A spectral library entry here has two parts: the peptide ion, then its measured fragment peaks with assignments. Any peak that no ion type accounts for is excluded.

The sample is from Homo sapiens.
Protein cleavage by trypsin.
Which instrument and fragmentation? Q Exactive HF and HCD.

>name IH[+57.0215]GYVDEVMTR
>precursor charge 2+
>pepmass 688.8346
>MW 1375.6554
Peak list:
104.053  8 <imm(M)>
110.072  30 <imm(H)>
158.092  7 <y1-NH3>
175.119  34 <y1>
259.140  15 <y2-NH3>
276.167  6 <y2>
308.172  52 <b2>
365.192  11 <b3>
390.180  9 <y3-NH3>
407.207  7 <y3>
500.261  23 <a4>
506.276  18 <y4>
528.255  16 <b4>
599.331  10 <a5>
627.329  11 <b5>
632.293  100 <y10(2+)>
635.317  36 <y5>
679.828  7 <precursor-H2O(2+)>
742.350  28 <b6>
750.346  21 <y6>
831.413  8 <y7-H2O>
849.415  18 <y7>
871.392  19 <b7>
970.461  14 <b8>
1012.471  7 <y8>
1069.499  36 <y9>
$$$$
Certainty: good